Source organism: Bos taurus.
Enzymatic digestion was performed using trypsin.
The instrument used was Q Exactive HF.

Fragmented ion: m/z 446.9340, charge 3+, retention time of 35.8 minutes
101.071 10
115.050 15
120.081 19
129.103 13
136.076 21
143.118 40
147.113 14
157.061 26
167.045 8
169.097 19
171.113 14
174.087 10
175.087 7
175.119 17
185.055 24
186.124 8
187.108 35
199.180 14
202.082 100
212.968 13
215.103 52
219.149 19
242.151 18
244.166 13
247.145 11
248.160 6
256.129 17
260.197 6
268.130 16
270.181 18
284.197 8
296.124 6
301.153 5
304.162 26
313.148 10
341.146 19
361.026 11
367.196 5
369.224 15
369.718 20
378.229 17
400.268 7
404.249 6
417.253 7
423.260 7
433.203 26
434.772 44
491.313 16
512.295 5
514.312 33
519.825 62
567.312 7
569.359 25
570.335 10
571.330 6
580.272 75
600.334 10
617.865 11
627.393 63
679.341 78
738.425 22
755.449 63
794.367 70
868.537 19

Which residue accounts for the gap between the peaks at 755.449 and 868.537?
Gap: 113.088 | Match: leucine or isoleucine (L/I) | Residue mass: 113.084

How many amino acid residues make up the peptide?
It has 12 residues.

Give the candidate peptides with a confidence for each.
1. SNVGLIQLNRPK (prob. 0.99)

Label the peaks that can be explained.
147.11 y1, 244.17 y2, 400.27 y3, 514.31 y4, 627.39 y5, 755.45 y6, 378.23 y6++, 868.54 y7, 434.77 y7++, 491.31 y8++, 519.83 y9++, 569.36 y10++, 202.08 b2, 301.15 b3, 129.10 y1-H2O, 738.43 y6-NH3, 369.72 y6-NH3++, 617.87 y11-NH3++, 185.06 b2-NH3, 341.15 b4-NH3, 567.31 b6-NH3, 174.09 a2, 143.12 internal GL-CO, 171.11 internal GL, 242.15 internal IQ, 270.18 internal VGL, 284.20 internal GLI, 512.30 internal QLNR, 101.07 imm. Q

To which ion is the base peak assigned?
You are looking at b2 at m/z 202.082, which corresponds to the first 2 residues (SN), charge 1+.

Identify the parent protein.
Enoyl-CoA hydratase, mitochondrial (ECHS1, Q58DM8), residues 45 to 56; it is shared, with other genes numbering 1.